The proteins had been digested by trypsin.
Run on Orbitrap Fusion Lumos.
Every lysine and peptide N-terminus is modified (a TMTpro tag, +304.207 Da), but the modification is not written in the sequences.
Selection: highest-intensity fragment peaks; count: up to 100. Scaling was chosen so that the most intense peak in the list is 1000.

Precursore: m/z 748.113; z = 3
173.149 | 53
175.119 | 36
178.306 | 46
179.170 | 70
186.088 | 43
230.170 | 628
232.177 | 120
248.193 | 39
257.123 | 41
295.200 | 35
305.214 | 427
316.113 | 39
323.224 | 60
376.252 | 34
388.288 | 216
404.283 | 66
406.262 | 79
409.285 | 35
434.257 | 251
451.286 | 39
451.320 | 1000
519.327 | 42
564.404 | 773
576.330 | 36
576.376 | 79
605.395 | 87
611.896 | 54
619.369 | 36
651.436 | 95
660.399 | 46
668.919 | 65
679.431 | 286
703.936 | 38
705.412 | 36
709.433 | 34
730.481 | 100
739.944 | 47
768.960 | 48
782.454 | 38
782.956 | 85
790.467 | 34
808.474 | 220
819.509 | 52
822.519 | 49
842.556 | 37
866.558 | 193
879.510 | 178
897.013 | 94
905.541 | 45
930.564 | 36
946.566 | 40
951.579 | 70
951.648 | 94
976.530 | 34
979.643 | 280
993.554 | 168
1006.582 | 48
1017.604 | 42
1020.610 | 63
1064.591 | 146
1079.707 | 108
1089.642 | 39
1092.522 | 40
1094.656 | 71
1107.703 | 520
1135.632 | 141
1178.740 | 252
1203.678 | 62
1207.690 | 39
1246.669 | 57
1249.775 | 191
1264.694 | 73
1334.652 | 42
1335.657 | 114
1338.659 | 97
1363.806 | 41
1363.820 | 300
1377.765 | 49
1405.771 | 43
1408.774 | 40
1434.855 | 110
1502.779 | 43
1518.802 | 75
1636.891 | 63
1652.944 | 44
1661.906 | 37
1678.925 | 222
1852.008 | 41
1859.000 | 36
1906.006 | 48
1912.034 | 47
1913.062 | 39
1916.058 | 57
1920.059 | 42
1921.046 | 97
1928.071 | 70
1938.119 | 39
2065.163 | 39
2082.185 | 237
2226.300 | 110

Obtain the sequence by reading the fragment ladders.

For the precursor at m/z 748.113 in charge state 3+, the neutral mass is 2241.317 Da.

y ions, from the C-terminus, starting at water plus a proton (19.018):
y1 451.320: +432.302 = K(+304.21)
y2 564.404: +113.084 = L/I
y3 679.431: +115.027 = D
y4 808.474: +129.043 = E
y5 879.510: +71.036 = A
y6 993.554: +114.044 = N
y7 1064.591: +71.037 = A
y8 1135.632: +71.041 = A
Taking the last y ion from MH+ leaves 1106.69 = a stretch that the mass alone does not identify

Beginning at a proton (1.007), read the b ions from the N-terminus:
b1 434.257: +433.250 = E with the terminal +304.21
b2 866.558: +432.301 = K(+304.21)
b3 979.643: +113.085 = L/I
b4 1107.703: +128.060 = Q
b5 1178.740: +71.037 = A
b6 1249.775: +71.035 = A
b7 1363.820: +114.045 = N
b8 1434.855: +71.035 = A
b10 1678.925: +244.070 = a mass that would fit D + E, or M(+15.99) + P
Step from the final b ion to the whole peptide (MH+ - H2O): 545.39 = a mass that would fit K(+304.21) + L/I

We match the spectrum to EKLQAANAEDIK, calculated mass 2241.315 Da. The steps do not tell L from I, so the letters chosen there are not shown by the ladders.

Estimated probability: 99%
Peaks accounted for:
186.088: AN internal
257.123: AAN internal
305.214: tag ion
316.113: AED internal
406.262: a1
434.257: b1
451.320: y1
564.404: y2
679.431: y3
782.454: b9++
790.467: y4-H2O
808.474: y4
866.558: b2
879.510: y5
951.648: a3
976.530: y6-NH3
979.643: b3
993.554: y6
1064.591: y7
1079.707: a4
1107.703: b4
1135.632: y8
1178.740: b5
1246.669: y9-NH3
1249.775: b6
1363.820: b7
1434.855: b8
1661.906: b10-NH3
1678.925: b10